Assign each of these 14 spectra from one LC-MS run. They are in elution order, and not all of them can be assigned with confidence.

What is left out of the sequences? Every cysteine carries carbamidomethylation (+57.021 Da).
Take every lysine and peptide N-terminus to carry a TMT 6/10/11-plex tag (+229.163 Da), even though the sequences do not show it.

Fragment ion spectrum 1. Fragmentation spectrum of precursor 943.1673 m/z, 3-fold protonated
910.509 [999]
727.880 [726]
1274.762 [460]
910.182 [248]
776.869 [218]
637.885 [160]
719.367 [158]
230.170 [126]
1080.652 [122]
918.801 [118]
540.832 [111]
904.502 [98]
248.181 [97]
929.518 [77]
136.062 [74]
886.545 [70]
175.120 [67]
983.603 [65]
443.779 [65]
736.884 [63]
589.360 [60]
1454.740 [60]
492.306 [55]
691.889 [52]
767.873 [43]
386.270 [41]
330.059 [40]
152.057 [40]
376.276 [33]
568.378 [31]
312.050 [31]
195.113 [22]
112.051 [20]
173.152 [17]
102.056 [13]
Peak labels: [(175.120, "y1 +R"), (886.545, "y8"), (443.779, "y8^2"), (983.603, "y9 +P"), (492.306, "y9^2"), (1080.652, "y10 +P"), (540.832, "y10^2"), (589.360, "y11^2 +P"), (1274.762, "y12 +P"), (637.885, "y12^2"), (929.518, "y17^2"), (386.270, "b1 +R"), (776.869, "b11^2"), (568.378, "b3-98"), (1454.740, "b11-98"), (727.880, "b11-98^2"), (767.873, "b11-18^2"), (910.182, "p-98^3"), (195.113, "int(PP)"), (102.056, "imm(E)"), (230.170, "cleaved tag"), (910.509, "p-98^3 13C")]
Ranking:
1. RLS[Phospho]SSESPQRDPPPPPPPPPLLR as its M+1 isotope	30%
2. RLSS[Phospho]SESPQRDPPPPPPPPPLLR as its M+1 isotope	25%
3. RLSSS[Phospho]ESPQRDPPPPPPPPPLLR as its M+1 isotope	20%
4. RLSSSES[Phospho]PQRDPPPPPPPPPLLR as its M+1 isotope	10%

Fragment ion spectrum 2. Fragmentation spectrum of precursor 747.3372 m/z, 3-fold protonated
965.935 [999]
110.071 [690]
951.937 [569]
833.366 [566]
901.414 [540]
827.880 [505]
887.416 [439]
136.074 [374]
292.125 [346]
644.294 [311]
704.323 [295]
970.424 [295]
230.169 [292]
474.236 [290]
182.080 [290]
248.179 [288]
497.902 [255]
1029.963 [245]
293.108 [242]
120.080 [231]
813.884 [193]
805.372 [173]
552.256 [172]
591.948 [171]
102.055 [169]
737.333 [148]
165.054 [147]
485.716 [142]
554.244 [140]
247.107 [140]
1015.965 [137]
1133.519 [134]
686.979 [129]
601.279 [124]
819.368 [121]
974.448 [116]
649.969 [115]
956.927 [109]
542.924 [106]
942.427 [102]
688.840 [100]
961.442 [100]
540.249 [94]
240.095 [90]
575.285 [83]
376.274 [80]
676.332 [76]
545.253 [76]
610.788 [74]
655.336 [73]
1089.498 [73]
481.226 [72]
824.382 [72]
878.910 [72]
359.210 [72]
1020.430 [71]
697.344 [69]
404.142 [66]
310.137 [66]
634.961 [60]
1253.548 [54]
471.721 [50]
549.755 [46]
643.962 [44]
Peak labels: [(182.080, "y1 +Y"), (310.137, "y2 +Q"), (1020.430, "y7"), (1133.519, "y8 +L"), (359.210, "b1 +E"), (474.236, "b2 +D"), (575.285, "b3 +T"), (704.323, "b4 +E"), (833.366, "b5 +E"), (970.424, "b6 +H"), (485.716, "b6^2"), (554.244, "b7^2 +H"), (610.788, "b8^2 +L"), (688.840, "b9^2 +R"), (827.880, "b11^2 +DY"), (901.414, "b12^2 +F"), (965.935, "b13^2 +E"), (1029.963, "b14^2 +Q"), (292.125, "y2-18"), (293.108, "y2-17"), (1253.548, "y9-17"), (819.368, "b11-17^2"), (956.927, "b13-18^2"), (676.332, "a4"), (805.372, "a5"), (942.427, "a6"), (102.055, "imm(E)"), (110.071, "imm(H)"), (120.080, "imm(F)"), (136.074, "imm(Y)"), (230.169, "cleaved tag")]
Ranking:
1. EDTEEHHLRDYFEQY	99%

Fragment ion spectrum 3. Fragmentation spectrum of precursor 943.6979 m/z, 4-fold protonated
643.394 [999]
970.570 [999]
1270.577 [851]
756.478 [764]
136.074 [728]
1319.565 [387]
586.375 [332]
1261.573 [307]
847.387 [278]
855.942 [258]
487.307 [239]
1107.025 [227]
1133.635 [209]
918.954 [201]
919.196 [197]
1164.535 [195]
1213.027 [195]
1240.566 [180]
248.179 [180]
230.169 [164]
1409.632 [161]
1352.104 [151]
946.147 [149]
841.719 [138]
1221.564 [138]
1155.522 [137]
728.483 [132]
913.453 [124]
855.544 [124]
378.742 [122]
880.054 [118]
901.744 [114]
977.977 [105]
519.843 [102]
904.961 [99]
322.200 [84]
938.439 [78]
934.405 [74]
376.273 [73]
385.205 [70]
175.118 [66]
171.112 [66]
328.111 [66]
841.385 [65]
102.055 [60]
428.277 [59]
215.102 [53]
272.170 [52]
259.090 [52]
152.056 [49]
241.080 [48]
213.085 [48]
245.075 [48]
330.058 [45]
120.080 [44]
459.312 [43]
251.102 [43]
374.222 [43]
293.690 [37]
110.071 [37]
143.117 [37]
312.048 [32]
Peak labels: [(175.118, "y1 +R"), (272.170, "y2 +P"), (428.277, "y3 +R"), (519.843, "y6^2 +PRK"), (1319.565, "y19^2"), (880.054, "y19^3"), (934.405, "y20^3 +Y"), (374.222, "b2 +GS"), (487.307, "b3 +L"), (586.375, "b4 +V"), (643.394, "b5 +G"), (756.478, "b6 +L"), (855.544, "b7 +V"), (970.570, "b8 +D"), (1133.635, "b9 +Y"), (977.977, "y14-98^2"), (1107.025, "y16-98^2"), (1164.535, "y17-98^2"), (1270.577, "y19-98^2"), (1352.104, "y20-98^2"), (1409.632, "y21-98^2"), (459.312, "a3"), (728.483, "a6"), (918.954, "p-98^4"), (143.117, "int(GL-28)"), (171.112, "int(GL)"), (213.085, "int(PD)"), (215.102, "int(VD)"), (241.080, "int(EE-18)"), (245.075, "int(DE)"), (259.090, "int(EE)"), (328.111, "int(PDD)"), (385.205, "int(GLVD)"), (102.055, "imm(E)"), (136.074, "imm(Y)"), (230.169, "cleaved tag")]
Ranking:
1. GSLVGLVDYPDDEEEDEEEESS[Phospho]PRKRPR as its M+1 isotope	80%
2. GSLVGLVDYPDDEEEDEEEES[Phospho]SPRKRPR as its M+1 isotope	20%

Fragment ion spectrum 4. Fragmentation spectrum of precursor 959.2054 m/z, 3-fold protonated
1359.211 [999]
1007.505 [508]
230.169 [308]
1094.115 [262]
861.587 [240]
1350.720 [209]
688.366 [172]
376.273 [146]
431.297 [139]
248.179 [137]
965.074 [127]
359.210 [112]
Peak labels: [(376.273, "y1 +K"), (861.587, "y3 +QK"), (431.297, "y3^2"), (965.074, "y12^2"), (1094.115, "y14^2 +EE"), (359.210, "b1 +E"), (688.366, "b4 +LTD"), (1007.505, "b15^2"), (230.169, "cleaved tag")]
Ranking:
1. ELTDEEAERLQLEIDQKK as its M+1 isotope	90%

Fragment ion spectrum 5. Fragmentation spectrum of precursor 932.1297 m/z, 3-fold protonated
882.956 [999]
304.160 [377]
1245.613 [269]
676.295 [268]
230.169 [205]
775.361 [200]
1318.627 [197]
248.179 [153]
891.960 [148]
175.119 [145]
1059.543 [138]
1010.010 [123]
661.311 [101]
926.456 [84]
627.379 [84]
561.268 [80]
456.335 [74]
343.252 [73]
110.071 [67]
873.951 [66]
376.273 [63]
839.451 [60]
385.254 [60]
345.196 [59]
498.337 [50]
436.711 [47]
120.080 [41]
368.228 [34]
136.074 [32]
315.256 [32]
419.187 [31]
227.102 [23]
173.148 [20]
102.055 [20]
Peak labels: [(175.119, "y1 +R"), (304.160, "y2 +E"), (419.187, "y3 +D"), (661.311, "y5 +LE"), (1010.010, "y15^2"), (1059.543, "y16^2 +V"), (345.196, "b1 +D"), (561.268, "b3 +TD"), (676.295, "b4 +D"), (775.361, "b5 +V"), (1245.613, "b18^2"), (102.055, "imm(E)"), (230.169, "cleaved tag")]
Ranking:
1. DTDDVPMILVGN[Deamidated]KCDLEDER as its M+1 isotope	85%
2. none of these	15%

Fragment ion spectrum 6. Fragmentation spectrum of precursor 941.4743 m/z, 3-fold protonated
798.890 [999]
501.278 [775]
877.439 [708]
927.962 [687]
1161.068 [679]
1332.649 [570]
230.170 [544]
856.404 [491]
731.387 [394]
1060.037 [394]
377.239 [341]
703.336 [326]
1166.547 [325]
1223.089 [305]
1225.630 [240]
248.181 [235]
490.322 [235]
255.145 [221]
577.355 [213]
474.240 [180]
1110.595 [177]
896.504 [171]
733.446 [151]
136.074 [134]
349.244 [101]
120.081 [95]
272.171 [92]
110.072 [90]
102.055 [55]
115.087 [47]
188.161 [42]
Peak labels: [(272.171, "y2 +PR"), (501.278, "y5 +AAS"), (703.336, "y7 +SD"), (798.890, "y14^2"), (856.404, "y15^2 +D"), (1166.547, "y21^2"), (1223.089, "y22^2 +I"), (377.239, "b1 +F"), (490.322, "b2 +I"), (577.355, "b3 +S"), (733.446, "b5 +VG"), (896.504, "b6 +Y"), (1110.595, "b8 +VD"), (1225.630, "b9 +D"), (1060.037, "b16^2"), (1161.068, "b18^2 +SD"), (255.145, "y2-17"), (349.244, "a1"), (120.081, "imm(F)"), (136.074, "imm(Y)"), (230.170, "cleaved tag")]
Ranking:
1. FISVGYVDDTQFVRFDSDAASPR as its M+1 isotope	90%

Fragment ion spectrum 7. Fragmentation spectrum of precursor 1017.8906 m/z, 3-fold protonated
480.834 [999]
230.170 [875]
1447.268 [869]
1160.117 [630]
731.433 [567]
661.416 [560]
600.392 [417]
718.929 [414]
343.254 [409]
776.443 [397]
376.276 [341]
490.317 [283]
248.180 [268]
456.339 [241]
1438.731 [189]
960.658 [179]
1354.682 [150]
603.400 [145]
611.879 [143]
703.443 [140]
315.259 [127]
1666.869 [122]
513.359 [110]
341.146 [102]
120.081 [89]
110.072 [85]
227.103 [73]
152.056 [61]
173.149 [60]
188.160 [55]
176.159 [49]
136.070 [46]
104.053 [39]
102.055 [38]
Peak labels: [(376.276, "y1 +K"), (490.317, "y2 +N"), (603.400, "y3 +I"), (960.658, "y4 +K"), (480.834, "y4^2"), (611.879, "y6^2 +FD"), (661.416, "y7^2 +V"), (718.929, "y8^2 +D"), (776.443, "y9^2 +D"), (1160.117, "y16^2"), (343.254, "b1 +L"), (456.339, "b2 +L"), (513.359, "b3 +G"), (600.392, "b4 +S"), (731.433, "b5 +M"), (315.259, "a1"), (703.443, "a5"), (227.103, "int(PE)"), (341.146, "int(PEN)"), (102.055, "imm(E)"), (104.053, "imm(M)"), (120.081, "imm(F)"), (230.170, "cleaved tag")]
Ranking:
1. LLGSMPENAQIDDDVFDKINK as its M+2 isotope	98%

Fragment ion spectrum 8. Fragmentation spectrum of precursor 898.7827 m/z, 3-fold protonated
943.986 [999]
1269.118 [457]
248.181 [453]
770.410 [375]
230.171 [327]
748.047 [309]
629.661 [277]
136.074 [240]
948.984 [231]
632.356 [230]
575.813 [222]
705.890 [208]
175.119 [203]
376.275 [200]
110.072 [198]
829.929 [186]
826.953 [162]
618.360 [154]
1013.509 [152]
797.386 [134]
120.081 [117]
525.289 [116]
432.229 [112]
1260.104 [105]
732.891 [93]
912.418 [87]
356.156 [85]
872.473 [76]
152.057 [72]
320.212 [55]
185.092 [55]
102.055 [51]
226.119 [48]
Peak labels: [(175.119, "y1 +R"), (797.386, "y6"), (912.418, "y7 +D"), (432.229, "b2 +SD"), (525.289, "b5^2 +MKE"), (575.813, "b6^2 +T"), (632.356, "b7^2 +I"), (705.890, "b8^2 +F"), (770.410, "b9^2 +E"), (826.953, "b10^2 +L"), (948.984, "b12^2 +ED"), (1013.509, "b13^2 +E"), (102.055, "imm(E)"), (110.072, "imm(H)"), (120.081, "imm(F)"), (230.171, "cleaved tag")]
Ranking:
1. SDMKETIFELEDEVEQHR as its M+1 isotope	99%

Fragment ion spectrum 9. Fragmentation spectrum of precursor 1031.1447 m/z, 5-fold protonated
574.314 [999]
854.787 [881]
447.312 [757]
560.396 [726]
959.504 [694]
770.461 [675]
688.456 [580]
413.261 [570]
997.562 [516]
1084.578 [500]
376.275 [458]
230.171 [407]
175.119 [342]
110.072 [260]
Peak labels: [(376.275, "y1 +K"), (447.312, "y2 +A"), (560.396, "y3 +I"), (688.456, "y4 +Q"), (413.261, "y5^2 +H"), (1084.578, "b9"), (959.504, "b14^2"), (854.787, "b18^3"), (110.072, "imm(H)"), (230.171, "cleaved tag")]
Ranking:
1. TSLGPNGLDKMMVDKDGDVTVTNDGATILSMMDVDHQIAK as its M+2 isotope	50%
2. TSLGPNGLDKMMVDKDGDVTVTN[Deamidated]DGATILSMMDVDHQIAK as its M+1 isotope	5%
3. none of these	45%

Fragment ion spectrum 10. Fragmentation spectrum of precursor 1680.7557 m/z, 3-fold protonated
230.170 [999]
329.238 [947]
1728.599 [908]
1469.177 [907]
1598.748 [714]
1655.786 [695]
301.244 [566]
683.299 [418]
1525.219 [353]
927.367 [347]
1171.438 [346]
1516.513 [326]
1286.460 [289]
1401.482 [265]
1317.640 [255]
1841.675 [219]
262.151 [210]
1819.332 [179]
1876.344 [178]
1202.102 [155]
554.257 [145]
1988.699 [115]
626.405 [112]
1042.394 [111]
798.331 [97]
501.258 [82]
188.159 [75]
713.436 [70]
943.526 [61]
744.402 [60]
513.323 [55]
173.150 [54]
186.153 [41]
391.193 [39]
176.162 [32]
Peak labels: [(262.151, "y2 +SR"), (391.193, "y3 +E"), (554.257, "y4 +Y"), (683.299, "y5 +E"), (798.331, "y6 +D"), (927.367, "y7 +E"), (1042.394, "y8 +D"), (1171.438, "y9 +E"), (1286.460, "y10 +D"), (1401.482, "y11 +D"), (1516.513, "y12 +D"), (1728.599, "y14 +PD"), (1841.675, "y15 +L"), (329.238, "b1 +V"), (513.323, "b3 +PS"), (626.405, "b4 +I"), (713.436, "b5 +S"), (943.526, "b7 +TE"), (1317.640, "b19^2"), (301.244, "a1"), (230.170, "cleaved tag")]
Ranking:
1. VPSISTETEEEEVKEEETETSDLFLPDDDDEDEDEYESR as its M+2 isotope	99%

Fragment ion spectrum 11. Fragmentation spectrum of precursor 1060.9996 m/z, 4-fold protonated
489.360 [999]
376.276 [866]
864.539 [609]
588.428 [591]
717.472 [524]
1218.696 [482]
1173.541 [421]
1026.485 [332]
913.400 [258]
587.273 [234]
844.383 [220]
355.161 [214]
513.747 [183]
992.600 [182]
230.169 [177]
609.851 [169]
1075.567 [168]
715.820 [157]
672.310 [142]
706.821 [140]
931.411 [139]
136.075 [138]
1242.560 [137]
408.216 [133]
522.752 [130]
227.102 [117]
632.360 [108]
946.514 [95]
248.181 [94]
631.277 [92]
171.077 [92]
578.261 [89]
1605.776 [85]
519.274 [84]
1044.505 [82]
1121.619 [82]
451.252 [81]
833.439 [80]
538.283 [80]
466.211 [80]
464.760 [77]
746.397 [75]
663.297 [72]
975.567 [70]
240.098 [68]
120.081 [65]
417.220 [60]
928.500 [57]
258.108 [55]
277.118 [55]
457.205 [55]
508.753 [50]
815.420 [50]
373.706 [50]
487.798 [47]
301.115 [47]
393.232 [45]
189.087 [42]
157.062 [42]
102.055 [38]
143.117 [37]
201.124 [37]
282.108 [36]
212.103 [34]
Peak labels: [(376.276, "y1 +K"), (489.360, "y2 +L"), (588.428, "y3 +V"), (717.472, "y4 +E"), (864.539, "y5 +F"), (992.600, "y6 +Q"), (1218.696, "y8 +PE"), (609.851, "y8^2"), (393.232, "b1 +Y"), (844.383, "b5"), (931.411, "b6 +S"), (1044.505, "b7 +L"), (1173.541, "b8 +E"), (975.567, "y6-17"), (487.798, "y6-18^2"), (519.274, "b3-98"), (632.360, "b4-98"), (746.397, "b5-98"), (833.439, "b6-98"), (913.400, "b6-18"), (946.514, "b7-98"), (1026.485, "b7-18"), (1075.567, "b8-98"), (1242.560, "b9-18"), (171.077, "int(ST-18)"), (189.087, "int(ST)"), (201.124, "int(SL)"), (212.103, "int(NP)"), (227.102, "int(PE)"), (240.098, "int(EQ-18)"), (258.108, "int(EQ)"), (277.118, "int(FE)"), (355.161, "int(PEQ)"), (631.277, "int(PEQFE)"), (102.055, "imm(E)"), (120.081, "imm(F)"), (136.075, "imm(Y)"), (230.169, "cleaved tag")]
Ranking:
1. YGS[Phospho]LNSLESTSSSGIGSYSTQMSGTDNPEQFEVLK as its M+2 isotope	75%
2. YGS[Phospho]LNSLESTSSSGIGSYSTQMSGTDN[Deamidated]PEQFEVLK as its M+1 isotope	10%
3. none of these	15%

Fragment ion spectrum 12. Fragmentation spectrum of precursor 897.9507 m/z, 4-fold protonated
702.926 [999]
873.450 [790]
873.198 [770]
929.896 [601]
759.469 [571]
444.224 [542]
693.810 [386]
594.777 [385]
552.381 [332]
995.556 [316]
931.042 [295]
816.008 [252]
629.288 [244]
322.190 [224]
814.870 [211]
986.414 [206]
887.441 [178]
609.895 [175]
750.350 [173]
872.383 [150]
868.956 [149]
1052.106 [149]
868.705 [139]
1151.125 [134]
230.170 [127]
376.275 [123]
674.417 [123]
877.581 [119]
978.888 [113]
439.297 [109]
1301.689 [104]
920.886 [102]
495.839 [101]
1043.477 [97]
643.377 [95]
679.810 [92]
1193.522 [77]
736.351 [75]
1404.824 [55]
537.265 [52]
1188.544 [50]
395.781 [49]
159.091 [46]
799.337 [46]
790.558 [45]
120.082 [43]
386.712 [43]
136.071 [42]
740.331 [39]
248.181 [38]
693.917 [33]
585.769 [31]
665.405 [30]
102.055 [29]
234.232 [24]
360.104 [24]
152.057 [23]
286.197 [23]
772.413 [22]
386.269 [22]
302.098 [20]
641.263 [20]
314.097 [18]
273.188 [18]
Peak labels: [(376.275, "y1 +K"), (790.558, "y3 +GK"), (395.781, "y3^2"), (877.581, "y4 +S"), (439.297, "y4^2"), (495.839, "y5^2 +L"), (552.381, "y6^2 +L"), (609.895, "y7^2 +D"), (674.417, "y8^2 +E"), (702.926, "y9^2 +G"), (759.469, "y10^2 +L"), (816.008, "y11^2 +L"), (931.042, "y13^2 +DD"), (995.556, "y14^2 +E"), (1052.106, "y15^2 +L"), (386.269, "b1 +R"), (643.377, "b4 +AAD"), (322.190, "b4^2"), (772.413, "b5 +E"), (386.712, "b5^2"), (887.441, "b6 +D"), (444.224, "b6^2"), (537.265, "b7^2 +W"), (1188.544, "b8 +D"), (594.777, "b8^2"), (799.337, "b11^2 +S[Phospho]EL"), (978.888, "b14^2 +EDD"), (665.405, "y8-18^2"), (693.917, "y9-18^2"), (1151.125, "y17-98^2"), (1301.689, "y19-98^2"), (585.769, "b8-18^2"), (629.288, "b9-98^2"), (693.810, "b10-98^2"), (750.350, "b11-98^2"), (814.870, "b12-98^2"), (872.383, "b13-98^2"), (929.896, "b14-98^2"), (1193.522, "b19-98^2"), (302.098, "int(GED)"), (360.104, "int(DED)"), (102.055, "imm(E)"), (159.091, "imm(W)"), (230.170, "cleaved tag")]
Ranking:
1. RAADEDWDS[Phospho]ELEDDLLGEDLLSGKK as its M+2 isotope	99%

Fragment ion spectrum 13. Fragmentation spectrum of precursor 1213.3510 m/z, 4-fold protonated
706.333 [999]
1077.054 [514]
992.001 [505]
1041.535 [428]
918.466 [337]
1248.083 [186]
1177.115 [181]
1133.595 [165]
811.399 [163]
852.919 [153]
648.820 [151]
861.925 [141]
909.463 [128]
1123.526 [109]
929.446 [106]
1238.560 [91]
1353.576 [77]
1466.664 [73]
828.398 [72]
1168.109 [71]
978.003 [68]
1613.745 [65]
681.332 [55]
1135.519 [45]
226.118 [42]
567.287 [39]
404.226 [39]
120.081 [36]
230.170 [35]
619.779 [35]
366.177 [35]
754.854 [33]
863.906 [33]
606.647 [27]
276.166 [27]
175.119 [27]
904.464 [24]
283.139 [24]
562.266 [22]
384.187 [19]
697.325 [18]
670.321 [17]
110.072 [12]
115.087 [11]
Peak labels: [(175.119, "y1 +R"), (276.166, "y2 +T"), (567.287, "y4 +YQ"), (681.332, "y5 +N"), (828.398, "y6 +F"), (929.446, "y7 +T"), (1123.526, "y9 +GH"), (562.266, "y9^2"), (1238.560, "y10 +D"), (619.779, "y10^2"), (1353.576, "y11 +D"), (1466.664, "y12 +L"), (1613.745, "y13 +F"), (863.906, "y14^2 +L"), (1135.519, "y20^2"), (1248.083, "y22^2 +PQ"), (648.820, "b7^2"), (706.333, "b8^2 +D"), (754.854, "b9^2 +P"), (811.399, "b10^2 +I"), (861.925, "b11^2 +T"), (918.466, "b12^2 +L"), (992.001, "b13^2 +F"), (1041.535, "b14^2 +V"), (1077.054, "b15^2 +A"), (1133.595, "b16^2 +L"), (1177.115, "b17^2 +S"), (697.325, "b8-18^2"), (852.919, "b11-18^2"), (909.463, "b12-18^2"), (1168.109, "b17-18^2"), (226.118, "int(PQ)"), (283.139, "int(PQG)"), (384.187, "int(PQGT)"), (110.072, "imm(H)"), (120.081, "imm(F)"), (230.170, "cleaved tag")]
Ranking:
1. SSECMKDDPITLFVALSPQGTAQGELFLDDGHTFNYQTR as its M+3 isotope	98%

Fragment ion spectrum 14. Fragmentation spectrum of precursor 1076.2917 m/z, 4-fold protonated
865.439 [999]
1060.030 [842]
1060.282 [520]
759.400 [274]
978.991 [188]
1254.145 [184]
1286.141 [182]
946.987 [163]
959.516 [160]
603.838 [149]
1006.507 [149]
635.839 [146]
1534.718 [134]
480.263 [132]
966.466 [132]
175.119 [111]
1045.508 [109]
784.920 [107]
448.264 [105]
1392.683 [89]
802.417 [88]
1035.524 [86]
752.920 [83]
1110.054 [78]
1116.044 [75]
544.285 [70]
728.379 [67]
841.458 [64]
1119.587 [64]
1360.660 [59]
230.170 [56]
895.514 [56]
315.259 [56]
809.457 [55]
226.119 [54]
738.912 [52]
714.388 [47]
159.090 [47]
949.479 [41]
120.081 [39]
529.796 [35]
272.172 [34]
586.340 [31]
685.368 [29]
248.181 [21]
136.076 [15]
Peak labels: [(175.119, "y1 +R"), (1045.508, "y9"), (759.400, "y11^2 +KD"), (865.439, "y13^2 +PD"), (966.466, "y15^2 +SD"), (1116.044, "y17^2 +LW"), (959.516, "b6"), (480.263, "b6^2"), (529.796, "b7^2 +V"), (635.839, "b9^2 +PD"), (728.379, "b11^2 +QG"), (784.920, "b12^2 +L"), (841.458, "b13^2 +L"), (978.991, "b15^2 +CD"), (1035.524, "b16^2 +L"), (1286.141, "b20^2"), (895.514, "b6-64"), (315.259, "a1"), (685.368, "int(DPDK)"), (159.090, "imm(W)"), (230.170, "cleaved tag")]
Ranking:
1. IM[Oxidation]RPTDVPDQGLLCDLLWSDPDKDVLGWGENDR as its M+2 isotope	90%

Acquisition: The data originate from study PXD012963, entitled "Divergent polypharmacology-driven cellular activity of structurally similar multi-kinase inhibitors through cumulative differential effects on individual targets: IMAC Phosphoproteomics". Sample species: Homo sapiens. Conditions of this sample: strain: NCI-H1155; material: cells; health: lung cancer cell line; dose: 1 µM; time: 3 h; extract: IMAC phosphopeptide enrichment; tmt channels: DMSO vehicle, foretinib, cabozantinib (duplicates each). Proteins were digested with trypsin. The mass spectrometer used for acquisition was Q Exactive.